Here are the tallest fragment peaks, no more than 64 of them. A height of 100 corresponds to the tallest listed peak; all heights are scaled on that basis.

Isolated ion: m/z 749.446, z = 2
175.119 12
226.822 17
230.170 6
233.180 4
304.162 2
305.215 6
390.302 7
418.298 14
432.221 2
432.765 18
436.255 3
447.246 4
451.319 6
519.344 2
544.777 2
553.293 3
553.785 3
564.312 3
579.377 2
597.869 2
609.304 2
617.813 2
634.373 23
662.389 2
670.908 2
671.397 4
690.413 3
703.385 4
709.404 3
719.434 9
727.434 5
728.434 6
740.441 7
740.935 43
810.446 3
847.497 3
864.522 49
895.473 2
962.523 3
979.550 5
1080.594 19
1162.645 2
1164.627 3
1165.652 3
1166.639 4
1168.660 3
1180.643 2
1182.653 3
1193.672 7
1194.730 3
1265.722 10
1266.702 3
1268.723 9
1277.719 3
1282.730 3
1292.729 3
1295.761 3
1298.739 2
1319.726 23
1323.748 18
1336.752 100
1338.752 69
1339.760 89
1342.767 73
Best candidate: [+304.2071]-ITDK[+304.2071]QER
ID confidence: firm
Calculated mass: 1496.8808 Da; Cleavages seen: 6 of 6; Observed mass: 1496.877 Da; Order not shown by the fragments: none
Fragment ions: y1+ (175.119); y2+ (304.162); whole tag (305.215); a1+ (390.302); b1+ (418.298); y3+ (432.221); y4++ (432.765); b2+ (519.344); b5++ (597.869); b3+ (634.373); b6++ (662.389); int K[+304.2071]QE (690.413); prec-H2O++ (740.441); prec-NH3++ (740.935); y4-NH3+ (847.497); y4+ (864.522); y5-NH3+ (962.523); y5+ (979.550); y6+ (1080.594); b5+ (1194.730)

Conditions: Enzymatic digestion was performed using trypsin. The mass spectrometer was Orbitrap Fusion Lumos.